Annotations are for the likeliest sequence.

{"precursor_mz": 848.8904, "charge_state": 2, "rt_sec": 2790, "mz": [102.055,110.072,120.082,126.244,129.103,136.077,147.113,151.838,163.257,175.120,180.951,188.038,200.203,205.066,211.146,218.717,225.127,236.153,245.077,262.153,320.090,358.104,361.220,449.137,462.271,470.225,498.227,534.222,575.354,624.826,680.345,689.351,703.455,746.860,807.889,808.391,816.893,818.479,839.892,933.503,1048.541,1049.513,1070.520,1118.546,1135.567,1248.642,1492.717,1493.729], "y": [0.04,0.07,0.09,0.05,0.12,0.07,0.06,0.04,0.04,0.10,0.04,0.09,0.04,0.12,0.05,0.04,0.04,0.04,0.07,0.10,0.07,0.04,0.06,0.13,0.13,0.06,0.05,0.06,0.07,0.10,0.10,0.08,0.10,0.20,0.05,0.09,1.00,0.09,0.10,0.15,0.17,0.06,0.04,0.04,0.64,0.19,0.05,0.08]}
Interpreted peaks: y1 at 175.120, y2 at 262.153, y3 at 361.220, y4 at 462.271, y5 at 575.354, y6 at 703.455, y7 at 818.479, y8 at 933.503, y9 at 1048.541, y10 at 1135.567, y11 at 1248.642, y11(2+) at 624.826, y12(2+) at 689.351, y13 at 1492.717, y13(2+) at 746.860, b2 at 205.066, b3 at 320.090, b4 at 449.137, y10-NH3 at 1118.546, y12-H2O(2+) at 680.345, prec-CH4SO(2+) at 816.893, prec-H2O(2+) at 839.892, internal DE at 245.077, Imm-E at 102.055, y13+i at 1493.729
Best candidate: GM[+15.9949]DELSDDDKLTVSR, almost certain
Formula: C67H113N19O30S | Theoretical neutral mass: 1695.7621 Da | Matched intensity: 75% | From protein: ATP synthase subunit beta (atpD, A0A4P6I4U9) | Position in protein: 389-403 | Observed mass: 1695.766 Da | Termini: one end was not made by the enzyme | Stretches of unproven order: G1-M2

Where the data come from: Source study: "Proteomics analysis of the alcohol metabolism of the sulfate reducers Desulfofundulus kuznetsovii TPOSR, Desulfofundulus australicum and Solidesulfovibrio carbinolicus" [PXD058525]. Mid-exponential cells pelleted, sonicated, reduced (DTT), urea-denatured, acrylamide-alkylated, protein aggregation capture on magnetic beads, on-bead trypsin digestion, C8 cleanup; label-free nLC-MS/MS on Orbitrap Exploris 480. The sample: material: cells; genotype: wild type; treatment: electron donor: methanol; dose: 20 mM; medium: sulfate basal medium with cobalt and vitamin B12; time: mid-exponential phase. Digestion was done with trypsin. Instrument = Orbitrap Exploris 480; fragmentation = HCD.